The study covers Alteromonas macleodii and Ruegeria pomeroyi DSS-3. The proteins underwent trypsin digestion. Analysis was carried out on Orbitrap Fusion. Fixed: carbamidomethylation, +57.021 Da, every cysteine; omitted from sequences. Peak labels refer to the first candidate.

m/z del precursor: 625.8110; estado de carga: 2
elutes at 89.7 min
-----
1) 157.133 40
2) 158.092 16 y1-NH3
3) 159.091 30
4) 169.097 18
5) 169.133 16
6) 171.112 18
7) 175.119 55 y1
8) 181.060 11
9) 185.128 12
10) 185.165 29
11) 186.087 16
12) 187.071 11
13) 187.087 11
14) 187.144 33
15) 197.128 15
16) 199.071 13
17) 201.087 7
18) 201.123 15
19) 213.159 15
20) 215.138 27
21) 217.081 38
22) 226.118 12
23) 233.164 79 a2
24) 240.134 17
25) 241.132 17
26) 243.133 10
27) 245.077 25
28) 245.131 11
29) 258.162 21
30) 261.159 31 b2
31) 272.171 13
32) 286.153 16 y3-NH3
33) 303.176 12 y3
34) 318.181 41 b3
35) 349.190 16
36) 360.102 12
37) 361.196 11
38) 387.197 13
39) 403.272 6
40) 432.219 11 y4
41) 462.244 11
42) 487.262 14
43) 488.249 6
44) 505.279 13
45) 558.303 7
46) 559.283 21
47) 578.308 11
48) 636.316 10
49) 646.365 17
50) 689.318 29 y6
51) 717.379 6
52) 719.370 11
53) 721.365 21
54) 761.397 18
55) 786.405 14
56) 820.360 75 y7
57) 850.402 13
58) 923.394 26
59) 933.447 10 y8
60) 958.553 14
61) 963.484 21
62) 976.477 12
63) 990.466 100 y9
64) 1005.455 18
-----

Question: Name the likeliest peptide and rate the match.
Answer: FLGIMEQEAGR
Confidence: almost certain, 99%
Could also be: none
Probable second peptide in the scan: WVLEYAPGSAR, charge 2, m/z 624.82; its peaks: y5 487.262, y7 721.365, y8 850.402, y9 963.484